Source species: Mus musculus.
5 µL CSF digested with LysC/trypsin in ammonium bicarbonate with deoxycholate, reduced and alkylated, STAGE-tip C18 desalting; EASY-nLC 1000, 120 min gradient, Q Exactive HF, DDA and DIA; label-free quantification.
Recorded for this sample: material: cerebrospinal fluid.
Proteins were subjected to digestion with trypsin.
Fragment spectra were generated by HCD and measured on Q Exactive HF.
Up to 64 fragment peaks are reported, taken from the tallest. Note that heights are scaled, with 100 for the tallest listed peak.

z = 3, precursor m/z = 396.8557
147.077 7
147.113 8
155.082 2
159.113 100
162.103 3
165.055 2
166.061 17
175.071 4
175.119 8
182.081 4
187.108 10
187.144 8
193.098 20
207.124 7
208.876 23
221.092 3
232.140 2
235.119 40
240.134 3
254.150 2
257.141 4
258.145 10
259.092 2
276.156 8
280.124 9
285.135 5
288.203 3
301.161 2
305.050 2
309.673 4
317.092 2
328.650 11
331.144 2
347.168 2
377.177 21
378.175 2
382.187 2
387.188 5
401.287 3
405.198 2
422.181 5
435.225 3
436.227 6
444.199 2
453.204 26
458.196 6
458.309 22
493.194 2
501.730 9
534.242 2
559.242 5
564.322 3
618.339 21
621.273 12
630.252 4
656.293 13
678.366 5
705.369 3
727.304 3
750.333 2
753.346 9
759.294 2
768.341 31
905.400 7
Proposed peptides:
1) SVPHFSEEEK	confident
Modified residues: none
Molecular formula: C52H77N13O19
Monoisotopic mass: 1187.5459 Da
Intensity explained: 52%
Backbone bonds with an ion: 8 of 9
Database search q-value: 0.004
Protein match: Neuroendocrine protein 7B2 (Scg5, P12961)
Measured neutral mass: 1187.545 Da
Order taken from the database: S1-V2
Peak identities:
mz,ion
147.113,y1
159.113,a2
187.108,b2
207.124,int. PH-CO
235.119,int. PH
257.141,int. HF-CO
258.145,y2-H2O
259.092,int. EE
276.156,y2
285.135,int. HF
382.187,int. PHF
387.188,y3-H2O
405.198,y3
444.199,y7-H2O 2+
453.204,y7 2+
493.194,int. FSEE
501.730,y8 2+
534.242,y4
621.273,y5
727.304,int. PHFSEE
750.333,y6-H2O
768.341,y6
905.400,y7